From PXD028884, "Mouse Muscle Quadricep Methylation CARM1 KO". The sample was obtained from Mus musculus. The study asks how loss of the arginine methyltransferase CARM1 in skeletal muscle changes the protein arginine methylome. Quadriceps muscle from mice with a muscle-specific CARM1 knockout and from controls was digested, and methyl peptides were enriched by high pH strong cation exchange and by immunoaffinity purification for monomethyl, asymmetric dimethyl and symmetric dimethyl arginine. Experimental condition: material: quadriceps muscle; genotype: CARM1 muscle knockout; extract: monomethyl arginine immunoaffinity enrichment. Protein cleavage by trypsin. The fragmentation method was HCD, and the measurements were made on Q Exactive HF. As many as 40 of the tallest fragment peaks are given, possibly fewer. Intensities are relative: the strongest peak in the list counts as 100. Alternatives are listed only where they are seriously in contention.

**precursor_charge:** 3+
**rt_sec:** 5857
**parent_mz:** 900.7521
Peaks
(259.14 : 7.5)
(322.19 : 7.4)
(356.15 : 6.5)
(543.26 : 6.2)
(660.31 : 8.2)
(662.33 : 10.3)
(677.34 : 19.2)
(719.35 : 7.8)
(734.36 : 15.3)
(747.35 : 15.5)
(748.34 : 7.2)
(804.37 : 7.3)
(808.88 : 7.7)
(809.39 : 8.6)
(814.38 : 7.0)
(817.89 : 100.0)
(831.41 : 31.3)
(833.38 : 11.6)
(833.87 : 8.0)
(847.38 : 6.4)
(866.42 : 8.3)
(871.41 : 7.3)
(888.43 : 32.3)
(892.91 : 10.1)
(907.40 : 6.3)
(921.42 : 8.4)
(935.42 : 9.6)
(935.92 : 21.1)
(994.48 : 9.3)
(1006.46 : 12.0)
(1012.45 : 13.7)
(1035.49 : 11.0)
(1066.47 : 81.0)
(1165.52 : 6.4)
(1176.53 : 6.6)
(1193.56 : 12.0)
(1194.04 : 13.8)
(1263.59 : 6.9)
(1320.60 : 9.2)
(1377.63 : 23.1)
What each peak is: [(817.89, "y17++"), (1066.47, "b11"), (888.43, "y9"), (831.41, "y8"), (1377.63, "y15"), (935.92, "b20++ isotope"), (677.34, "y6"), (747.35, "b8"), (734.36, "y7"), (1012.45, "b22++"), (833.38, "b18++"), (1035.49, "y10"), (935.42, "b20++"), (1320.60, "y14"), (809.39, "y17-NH3++"), (660.31, "y6-NH3"), (808.88, "y17-H2O++"), (322.19, "y2"), (871.41, "y9-NH3"), (814.38, "y8-NH3"), (1263.59, "y13"), (356.15, "internal PGSN"), (543.26, "b6")]
Peptide matches: {"SGR(me)GGNFGFGDSR(me)GGGGNFGPGPGSNFR": "outside chance"}